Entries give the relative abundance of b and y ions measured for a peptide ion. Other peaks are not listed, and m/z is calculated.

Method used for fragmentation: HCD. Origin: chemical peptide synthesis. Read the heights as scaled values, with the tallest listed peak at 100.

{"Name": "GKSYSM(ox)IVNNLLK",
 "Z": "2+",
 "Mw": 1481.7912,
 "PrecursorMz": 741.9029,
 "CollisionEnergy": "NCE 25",
 "MZ": [1336.693, 1297.682, 1223.609, 1210.650, 1110.525, 1047.587, 996.482, 960.555, 882.439, 813.519, 783.371, 713.392, 700.435, 649.345, 612.308, 601.367, 555.766, 524.297, 523.251, 487.324, 436.219, 373.281, 273.156, 260.197, 186.124, 147.113],
 "int": [22.0, 65.0, 26.0, 31.0, 11.0, 62.0, 12.0, 22.0, 22.0, 30.0, 21.0, 15.0, 41.0, 14.0, 33.0, 39.0, 18.0, 11.0, 12.0, 10.0, 28.0, 9.0, 19.0, 38.0, 100.0, 38.0],
 "label": ["b12+", "y11+", "b11+", "y10+", "b10+", "y9+", "b9+", "y8+", "b8+", "y7+", "b7+", "y12++", "y6+", "y11++", "b11++", "y5+", "b10++", "y9++", "b5+", "y4+", "b4+", "y3+", "b3+", "y2+", "b2+", "y1+"]}

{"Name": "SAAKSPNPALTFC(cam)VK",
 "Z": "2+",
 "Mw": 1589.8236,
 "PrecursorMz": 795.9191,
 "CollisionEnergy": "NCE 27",
 "MZ": [1444.725, 1361.725, 1345.657, 1233.630, 1185.626, 1146.598, 1049.545, 1038.558, 937.510, 935.502, 824.426, 767.412, 752.403, 722.866, 716.884, 681.366, 673.332, 656.336, 654.328, 617.318, 573.802, 553.280, 542.293, 445.241, 406.212, 358.208, 246.181, 230.114, 159.076, 147.113],
 "int": [2.0, 2.0, 1.0, 59.0, 2.0, 100.0, 5.0, 4.0, 9.0, 25.0, 1.0, 5.0, 9.0, 1.0, 19.0, 22.0, 2.0, 8.0, 16.0, 5.0, 3.0, 9.0, 2.0, 47.0, 7.0, 28.0, 3.0, 6.0, 6.0, 6.0],
 "label": ["b14+", "y12+", "b13+", "y11+", "b12+", "y10+", "y9+", "b11+", "b10+", "y8+", "b9+", "y6+", "y14++", "b14++", "y13++", "y12++", "b13++", "b7+", "y5+", "y11++", "y10++", "y4+", "b6+", "b5+", "y3+", "b4+", "y2+", "b3+", "b2+", "y1+"]}

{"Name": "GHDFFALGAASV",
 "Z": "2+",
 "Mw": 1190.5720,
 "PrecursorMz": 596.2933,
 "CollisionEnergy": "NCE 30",
 "MZ": [1074.500, 987.468, 916.431, 845.394, 788.373, 675.289, 604.251, 537.754, 458.719, 457.183, 423.201, 404.214, 394.690, 338.148, 310.115, 276.155, 205.118, 195.088, 118.086],
 "int": [5.0, 32.0, 68.0, 57.0, 34.0, 41.0, 13.0, 5.0, 29.0, 7.0, 39.0, 4.0, 5.0, 4.0, 9.0, 13.0, 100.0, 10.0, 19.0],
 "label": ["b11+", "b10+", "b9+", "b8+", "b7+", "b6+", "b5+", "b11++", "b9++", "b4+", "b8++", "y5+", "b7++", "b6++", "b3+", "y3+", "y2+", "b2+", "y1+"]}

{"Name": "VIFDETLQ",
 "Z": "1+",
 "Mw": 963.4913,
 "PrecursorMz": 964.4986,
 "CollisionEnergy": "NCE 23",
 "MZ": [818.429, 752.346, 705.345, 605.278, 604.298, 490.251, 475.255, 361.208, 360.228, 260.160, 213.160, 147.076],
 "int": [86.0, 32.0, 100.0, 10.0, 29.0, 11.0, 14.0, 9.0, 6.0, 9.0, 6.0, 8.0],
 "label": ["b7+", "y6+", "b6+", "y5+", "b5+", "y4+", "b4+", "y3+", "b3+", "y2+", "b2+", "y1+"]}